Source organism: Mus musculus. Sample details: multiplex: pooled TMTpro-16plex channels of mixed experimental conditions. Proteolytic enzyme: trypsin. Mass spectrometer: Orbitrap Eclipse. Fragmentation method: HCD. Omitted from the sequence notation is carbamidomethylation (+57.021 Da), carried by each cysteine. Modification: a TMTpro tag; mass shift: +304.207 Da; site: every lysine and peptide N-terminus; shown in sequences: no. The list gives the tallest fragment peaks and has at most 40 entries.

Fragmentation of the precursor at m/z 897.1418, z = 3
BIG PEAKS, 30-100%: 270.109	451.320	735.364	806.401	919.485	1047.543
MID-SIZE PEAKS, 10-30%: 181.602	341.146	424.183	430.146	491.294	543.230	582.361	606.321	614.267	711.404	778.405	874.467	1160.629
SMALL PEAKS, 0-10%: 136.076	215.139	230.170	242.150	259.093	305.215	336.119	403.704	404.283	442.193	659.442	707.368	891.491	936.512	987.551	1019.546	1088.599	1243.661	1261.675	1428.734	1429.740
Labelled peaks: 136.076 (imm(Y)), 215.139 (internal LT), 242.150 (internal LQ), 270.109 (internal PGD), 305.215 (cleaved tag), 341.146 (internal PGDA), 442.193 (internal PGDAT), 451.320 (y1), 491.294 (b1), 582.361 (y2), 606.321 (b2), 707.368 (a3), 711.404 (y3), 735.364 (b3), 778.405 (a4), 806.401 (b4), 874.467 (y4), 891.491 (a5), 919.485 (b5), 987.551 (y5), 1019.546 (a6), 1047.543 (b6), 1088.599 (y6), 1160.629 (b7), 1243.661 (b8-H2O), 1261.675 (b8), 1428.734 (y10), 1429.740 (y10 iso1)
Peptide call: WDEALQLTPGDATLYEMK, almost certain, 99%
PTMs: only the fixed ones; Chemical formula: C109[13C]14H191N23[15N]4O37S; Bonds covered: 14 of 17; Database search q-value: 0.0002; Protein: Tetratricopeptide repeat protein 33 (Ttc33, Q9D6K7); Species: Mus musculus; Precursor neutral mass: 2688.404 Da; Order not shown by the fragments: P9-A12